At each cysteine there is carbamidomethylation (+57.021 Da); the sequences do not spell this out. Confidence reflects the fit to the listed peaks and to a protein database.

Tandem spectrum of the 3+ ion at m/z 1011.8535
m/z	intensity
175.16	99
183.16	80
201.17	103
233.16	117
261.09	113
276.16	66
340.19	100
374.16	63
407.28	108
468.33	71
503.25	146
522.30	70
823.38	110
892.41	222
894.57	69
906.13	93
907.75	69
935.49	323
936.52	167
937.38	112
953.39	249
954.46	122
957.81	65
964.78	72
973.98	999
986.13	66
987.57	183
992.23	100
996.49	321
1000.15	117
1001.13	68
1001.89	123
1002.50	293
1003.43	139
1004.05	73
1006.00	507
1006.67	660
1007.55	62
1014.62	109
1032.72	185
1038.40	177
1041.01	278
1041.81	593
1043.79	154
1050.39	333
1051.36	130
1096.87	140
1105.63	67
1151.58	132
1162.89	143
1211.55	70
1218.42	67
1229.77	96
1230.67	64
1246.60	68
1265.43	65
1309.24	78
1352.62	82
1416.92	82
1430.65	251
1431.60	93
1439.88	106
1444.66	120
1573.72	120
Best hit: SLLSSAENEPPVPLVSNWRPPQPINNR, carrying a sodium ion in place of a proton (+21.982 Da) at an undetermined site (low, 40%)
Interpreted peaks: y(1) +R (175.16), y(8) (935.49), y(8)^2 (468.33), y(15)^2 (894.57), y(19)^2 (1105.63), y(20)^2 +N (1162.89), y(24)^3 (907.75), b(2) +SL (201.17), b(9) (953.39), b(12) +PPV (1246.60), b(22)^2 (1211.55), b(26)^2 (1430.65), b(2)-18 (183.16), y(18)^2 or b(19)-18^2 (1041.01), b(10) or b(19)^2 (1050.39), parent-18^3 (1006.00), y(8) isotope (936.52), b(9) isotope (954.46)

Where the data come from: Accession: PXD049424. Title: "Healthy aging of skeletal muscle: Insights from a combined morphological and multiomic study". Sample origin: Homo sapiens. Digested with trypsin. Fragment spectra were generated by HCD and measured on Orbitrap Fusion Lumos. Fragments were measured at unit resolution, so match them within 0.5 m/z.